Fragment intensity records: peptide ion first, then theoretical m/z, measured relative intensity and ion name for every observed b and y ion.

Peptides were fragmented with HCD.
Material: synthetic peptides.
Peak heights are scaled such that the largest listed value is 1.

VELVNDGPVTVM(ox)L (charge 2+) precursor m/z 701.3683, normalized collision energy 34
Mz = 132.102 int = 0.051 id = y1,
Mz = 229.118 int = 0.848 id = b2,
Mz = 279.137 int = 1.000 id = y2,
Mz = 342.202 int = 0.503 id = b3,
Mz = 378.206 int = 0.112 id = y3,
Mz = 479.253 int = 0.055 id = y4,
Mz = 555.314 int = 0.027 id = b5,
Mz = 578.322 int = 0.006 id = y5,
Mz = 670.341 int = 0.045 id = b6,
Mz = 675.375 int = 0.026 id = y6,
Mz = 727.362 int = 0.071 id = b7,
Mz = 732.396 int = 0.026 id = y7,
Mz = 824.415 int = 0.015 id = b8,
Mz = 923.483 int = 0.025 id = b9,
Mz = 961.466 int = 0.008 id = y9,
Mz = 1024.531 int = 0.020 id = b10

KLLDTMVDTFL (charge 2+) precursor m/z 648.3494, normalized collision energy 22
Mz = 132.102 int = 0.225 id = y1,
Mz = 242.186 int = 0.032 id = b2,
Mz = 279.170 int = 0.480 id = y2,
Mz = 355.270 int = 0.042 id = b3,
Mz = 380.218 int = 0.053 id = y3,
Mz = 458.744 int = 0.046 id = b8++,
Mz = 470.297 int = 0.035 id = b4,
Mz = 495.245 int = 0.099 id = y4,
Mz = 509.268 int = 0.339 id = b9++,
Mz = 571.345 int = 0.059 id = b5,
Mz = 582.802 int = 0.140 id = b10++,
Mz = 594.313 int = 0.022 id = y5,
Mz = 702.385 int = 0.130 id = b6,
Mz = 725.354 int = 0.036 id = y6,
Mz = 801.454 int = 0.283 id = b7,
Mz = 826.401 int = 0.019 id = y7,
Mz = 916.481 int = 0.208 id = b8,
Mz = 1017.529 int = 1.000 id = b9,
Mz = 1164.597 int = 0.383 id = b10

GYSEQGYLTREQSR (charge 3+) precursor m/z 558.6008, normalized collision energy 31
Mz = 175.119 int = 0.052 id = y1,
Mz = 221.092 int = 0.104 id = b2,
Mz = 260.130 int = 0.013 id = y4++,
Mz = 262.151 int = 0.012 id = y2,
Mz = 308.124 int = 0.029 id = b3,
Mz = 388.704 int = 0.038 id = y6++,
Mz = 390.210 int = 0.020 id = y3,
Mz = 445.246 int = 0.056 id = y7++,
Mz = 519.252 int = 0.018 id = y4,
Mz = 526.778 int = 0.037 id = y8++,
Mz = 555.289 int = 0.341 id = y9++,
Mz = 619.318 int = 0.362 id = y10++,
Mz = 683.839 int = 0.234 id = y11++,
Mz = 727.355 int = 1.000 id = y12++

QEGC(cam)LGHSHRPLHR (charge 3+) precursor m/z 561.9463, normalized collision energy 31
Mz = 175.119 int = 0.197 id = y1,
Mz = 258.108 int = 0.092 id = b2,
Mz = 315.130 int = 0.108 id = b3,
Mz = 339.712 int = 0.071 id = y5++,
Mz = 408.241 int = 0.084 id = y6++,
Mz = 451.757 int = 0.198 id = y7++,
Mz = 520.286 int = 0.243 id = y8++,
Mz = 548.797 int = 0.527 id = y9++,
Mz = 605.339 int = 0.377 id = y10++,
Mz = 713.865 int = 1.000 id = y12++,
Mz = 778.387 int = 0.135 id = y13++

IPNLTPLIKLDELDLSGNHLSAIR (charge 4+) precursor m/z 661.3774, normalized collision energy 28
Mz = 175.119 int = 0.240 id = y1,
Mz = 211.144 int = 0.390 id = b2,
Mz = 325.187 int = 0.306 id = b3,
Mz = 446.272 int = 0.218 id = y4,
Mz = 534.301 int = 0.359 id = y10++,
Mz = 559.356 int = 0.256 id = y5,
Mz = 591.815 int = 0.286 id = y11++,
Mz = 594.323 int = 0.223 id = y16+++,
Mz = 648.357 int = 0.277 id = y12++,
Mz = 695.384 int = 0.253 id = b19+++,
Mz = 702.064 int = 0.959 id = y19+++,
Mz = 735.746 int = 0.607 id = y20+++,
Mz = 770.392 int = 0.500 id = y14++,
Mz = 773.441 int = 0.351 id = y21+++,
Mz = 811.455 int = 1.000 id = y22+++,
Mz = 826.934 int = 0.385 id = y15++,
Mz = 843.806 int = 0.958 id = y23+++,
Mz = 890.981 int = 0.343 id = y16++,
Mz = 954.512 int = 0.219 id = y9

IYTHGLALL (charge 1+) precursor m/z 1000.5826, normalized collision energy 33
Mz = 245.186 int = 0.028 id = y2,
Mz = 277.155 int = 0.053 id = b2,
Mz = 378.202 int = 0.036 id = b3,
Mz = 515.261 int = 0.232 id = b4,
Mz = 572.283 int = 0.714 id = b5,
Mz = 623.388 int = 0.321 id = y6,
Mz = 685.367 int = 0.704 id = b6,
Mz = 724.435 int = 0.146 id = y7,
Mz = 756.404 int = 1.000 id = b7,
Mz = 869.488 int = 0.379 id = b8,
Mz = 887.499 int = 0.067 id = y8

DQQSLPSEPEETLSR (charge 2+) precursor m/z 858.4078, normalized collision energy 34
Mz = 175.119 int = 0.071 id = y1,
Mz = 244.093 int = 0.309 id = b2,
Mz = 262.151 int = 0.030 id = y2,
Mz = 372.151 int = 0.144 id = b3,
Mz = 375.235 int = 0.020 id = y3,
Mz = 459.183 int = 0.136 id = b4,
Mz = 476.283 int = 0.063 id = y4,
Mz = 572.267 int = 0.022 id = b5,
Mz = 572.778 int = 0.032 id = y10++,
Mz = 605.325 int = 0.035 id = y5,
Mz = 629.320 int = 0.006 id = y11++,
Mz = 734.368 int = 0.007 id = y6,
Mz = 800.894 int = 0.015 id = y14++,
Mz = 831.421 int = 0.284 id = y7,
Mz = 960.463 int = 0.025 id = y8,
Mz = 1047.495 int = 0.043 id = y9,
Mz = 1144.548 int = 1.000 id = y10,
Mz = 1257.632 int = 0.050 id = y11,
Mz = 1344.664 int = 0.066 id = y12

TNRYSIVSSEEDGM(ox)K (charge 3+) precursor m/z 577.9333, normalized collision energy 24
Mz = 147.113 int = 0.084 id = y1,
Mz = 216.098 int = 0.032 id = b2,
Mz = 311.651 int = 0.038 id = b5++,
Mz = 351.170 int = 0.089 id = y3,
Mz = 362.645 int = 0.017 id = y6++,
Mz = 368.193 int = 0.112 id = b6++,
Mz = 406.161 int = 0.120 id = y7++,
Mz = 417.727 int = 0.140 id = b7++,
Mz = 449.677 int = 0.229 id = y8++,
Mz = 461.243 int = 0.104 id = b8++,
Mz = 466.197 int = 0.096 id = y4,
Mz = 499.211 int = 0.101 id = y9++,
Mz = 504.759 int = 0.021 id = b9++,
Mz = 595.239 int = 0.275 id = y5,
Mz = 622.294 int = 0.197 id = b5,
Mz = 691.315 int = 0.017 id = b12++,
Mz = 719.826 int = 0.029 id = b13++,
Mz = 724.282 int = 0.232 id = y6,
Mz = 735.378 int = 1.000 id = b6,
Mz = 811.314 int = 0.418 id = y7,
Mz = 834.447 int = 0.435 id = b7,
Mz = 898.346 int = 0.959 id = y8,
Mz = 921.479 int = 0.104 id = b8,
Mz = 997.414 int = 0.158 id = y9,
Mz = 1008.511 int = 0.041 id = b9,
Mz = 1110.498 int = 0.016 id = y10

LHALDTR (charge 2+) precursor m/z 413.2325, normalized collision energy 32
Mz = 175.119 int = 0.083 id = y1,
Mz = 251.150 int = 0.489 id = b2,
Mz = 276.167 int = 0.453 id = y2,
Mz = 322.187 int = 0.100 id = b3,
Mz = 356.690 int = 0.642 id = y6++,
Mz = 391.194 int = 0.054 id = y3,
Mz = 504.278 int = 0.243 id = y4,
Mz = 550.298 int = 0.020 id = b5,
Mz = 575.315 int = 1.000 id = y5,
Mz = 712.374 int = 0.058 id = y6

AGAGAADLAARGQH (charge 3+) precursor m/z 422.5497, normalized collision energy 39
Mz = 129.066 int = 1.000 id = b2,
Mz = 156.077 int = 0.760 id = y1,
Mz = 200.103 int = 0.292 id = b3,
Mz = 257.124 int = 0.099 id = b4,
Mz = 284.135 int = 0.017 id = y2,
Mz = 284.651 int = 0.009 id = y5++,
Mz = 320.170 int = 0.055 id = y6++,
Mz = 328.162 int = 0.017 id = b5,
Mz = 341.157 int = 0.092 id = y3,
Mz = 376.712 int = 0.116 id = y7++,
Mz = 434.225 int = 0.083 id = y8++,
Mz = 469.744 int = 0.084 id = y9++,
Mz = 497.258 int = 0.068 id = y4,
Mz = 505.262 int = 0.025 id = y10++,
Mz = 533.773 int = 0.031 id = y11++,
Mz = 568.295 int = 0.260 id = y5,
Mz = 569.292 int = 0.028 id = y12++,
Mz = 639.332 int = 0.616 id = y6,
Mz = 752.416 int = 0.302 id = y7,
Mz = 867.443 int = 0.256 id = y8,
Mz = 938.480 int = 0.126 id = y9,
Mz = 1066.539 int = 0.018 id = y11

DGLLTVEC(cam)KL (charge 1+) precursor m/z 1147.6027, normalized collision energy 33
Mz = 173.056 int = 0.022 id = b2,
Mz = 260.197 int = 0.415 id = y2,
Mz = 286.140 int = 1.000 id = b3,
Mz = 399.224 int = 0.296 id = b4,
Mz = 420.228 int = 0.695 id = y3,
Mz = 500.271 int = 0.397 id = b5,
Mz = 549.270 int = 0.540 id = y4,
Mz = 599.340 int = 0.100 id = b6,
Mz = 648.339 int = 0.321 id = y5,
Mz = 728.383 int = 0.121 id = b7,
Mz = 749.386 int = 0.358 id = y6,
Mz = 862.470 int = 0.143 id = y7,
Mz = 888.413 int = 0.067 id = b8,
Mz = 1016.508 int = 0.065 id = b9,
Mz = 1032.576 int = 0.096 id = y9

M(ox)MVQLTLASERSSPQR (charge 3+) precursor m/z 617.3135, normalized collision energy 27
Mz = 175.119 int = 0.038 id = y1,
Mz = 279.083 int = 0.250 id = b2,
Mz = 378.152 int = 0.077 id = b3,
Mz = 430.223 int = 0.008 id = y7++,
Mz = 473.739 int = 0.014 id = y8++,
Mz = 487.262 int = 0.009 id = y4,
Mz = 506.210 int = 0.030 id = b4,
Mz = 509.257 int = 0.026 id = y9++,
Mz = 565.799 int = 0.045 id = y10++,
Mz = 574.294 int = 0.019 id = y5,
Mz = 616.323 int = 0.213 id = y11++,
Mz = 619.294 int = 0.011 id = b5,
Mz = 672.865 int = 0.299 id = y12++,
Mz = 720.342 int = 0.007 id = b6,
Mz = 736.894 int = 0.563 id = y13++,
Mz = 786.429 int = 1.000 id = y14++,
Mz = 946.470 int = 0.008 id = y8,
Mz = 991.495 int = 0.020 id = b9

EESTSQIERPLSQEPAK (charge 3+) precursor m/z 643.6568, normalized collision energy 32
Mz = 147.113 int = 0.215 id = y1,
Mz = 218.150 int = 0.087 id = y2,
Mz = 259.092 int = 0.176 id = b2,
Mz = 315.203 int = 0.568 id = y3,
Mz = 435.240 int = 0.032 id = y8++,
Mz = 444.245 int = 0.053 id = y4,
Mz = 513.291 int = 0.197 id = y9++,
Mz = 572.304 int = 0.021 id = y5,
Mz = 577.812 int = 0.371 id = y10++,
Mz = 634.354 int = 0.694 id = y11++,
Mz = 659.336 int = 0.087 id = y6,
Mz = 698.383 int = 0.442 id = y12++,
Mz = 741.899 int = 1.000 id = y13++,
Mz = 792.423 int = 0.286 id = y14++,
Mz = 835.939 int = 0.750 id = y15++,
Mz = 869.473 int = 0.170 id = y8,
Mz = 900.460 int = 0.078 id = y16++,
Mz = 1025.574 int = 0.025 id = y9,
Mz = 1357.659 int = 0.042 id = b12